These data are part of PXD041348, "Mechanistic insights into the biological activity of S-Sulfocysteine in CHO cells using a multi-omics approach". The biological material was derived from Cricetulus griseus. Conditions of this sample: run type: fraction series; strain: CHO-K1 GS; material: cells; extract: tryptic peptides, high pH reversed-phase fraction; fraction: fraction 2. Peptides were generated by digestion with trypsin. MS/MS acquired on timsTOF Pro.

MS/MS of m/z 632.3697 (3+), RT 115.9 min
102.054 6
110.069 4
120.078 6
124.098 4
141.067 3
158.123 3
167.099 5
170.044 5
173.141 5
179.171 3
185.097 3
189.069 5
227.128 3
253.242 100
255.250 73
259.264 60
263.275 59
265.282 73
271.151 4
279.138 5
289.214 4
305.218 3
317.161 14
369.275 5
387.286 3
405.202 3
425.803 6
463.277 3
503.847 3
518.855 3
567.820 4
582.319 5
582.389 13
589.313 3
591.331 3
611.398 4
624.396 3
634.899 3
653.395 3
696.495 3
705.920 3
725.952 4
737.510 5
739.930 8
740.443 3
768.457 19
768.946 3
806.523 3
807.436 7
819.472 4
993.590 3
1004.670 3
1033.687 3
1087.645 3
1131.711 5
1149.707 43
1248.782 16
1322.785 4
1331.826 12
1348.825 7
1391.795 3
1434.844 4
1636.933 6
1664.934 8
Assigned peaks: b1 +[+304.2071]-K[+304.2071] at 737.510, b2++ +L at 425.803, b5 +PSD at 1149.707, b6 +V at 1248.782, b8++ +TE at 739.930, b9++ +G at 768.457, b10 +E at 1664.934, b5-H2O at 1131.711, b7-H2O at 1331.826, a10 at 1636.933, E immonium at 102.054
Top hit: [+304.2071]-K[+304.2071]LPSDVTEGEVI [very strong]
PTMs: a TMTpro tag on the N-terminus and a TMTpro tag on K1; Theoretical neutral mass: 1894.0908 Da; Explained intensity: 19%; Backbone bonds with an ion: 7 of 11; Precursor neutral mass: 1894.087 Da; Peptide ends: one end was not made by the enzyme; Order taken from the database: P3-D5, T7-E8, V11-I12